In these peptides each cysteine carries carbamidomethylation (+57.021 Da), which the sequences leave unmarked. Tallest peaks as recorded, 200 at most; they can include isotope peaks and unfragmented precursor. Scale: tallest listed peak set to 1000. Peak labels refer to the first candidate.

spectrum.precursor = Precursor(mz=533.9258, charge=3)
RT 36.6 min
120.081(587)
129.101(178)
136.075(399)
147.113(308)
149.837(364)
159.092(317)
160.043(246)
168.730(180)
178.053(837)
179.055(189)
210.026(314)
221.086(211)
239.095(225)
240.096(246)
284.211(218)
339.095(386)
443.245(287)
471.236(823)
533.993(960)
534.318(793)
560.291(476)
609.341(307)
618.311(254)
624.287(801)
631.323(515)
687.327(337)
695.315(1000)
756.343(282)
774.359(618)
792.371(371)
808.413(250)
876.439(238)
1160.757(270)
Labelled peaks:
147.113,y1 +K
624.287,y5
695.315,y6 +A
808.413,y7 +L
471.236,b4
618.311,b5 +F
792.371,b7 +SS
129.101,y1-H2O
560.291,y5-CH4SO
631.323,y6-CH4SO
687.327,b6-H2O
774.359,b7-H2O
443.245,a4
120.081,F immonium
136.075,Y immonium
Putative peptide: HGYIFSSLAGCLM[Oxidation]K
Estimated probability: 0.90
Other possibilities: -
PTMs: oxidation on M13
Elemental formula: C71H110N18O20S2
Calculated mass: 1598.7585 Da
Intensity explained: 52%
Bonds covered: 6 of 13
Protein: Exosome complex component CSL4 (EXOSC1, Q9Y3B2)
Protein positions: 30-43
Protein's organism: Homo sapiens
Observed mass: 1598.756 Da
Order not shown by the fragments: H1-I4, G10-M13

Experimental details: The analysed material came from Homo sapiens. The sample: strain: HEK293T; material: cell lysate immunoprecipitate; genotype: Flag-DCLK1 overexpression; extract: co-immunoprecipitation. The peptides result from digestion with trypsin. Spectra from Q Exactive Plus, fragmentation method HCD.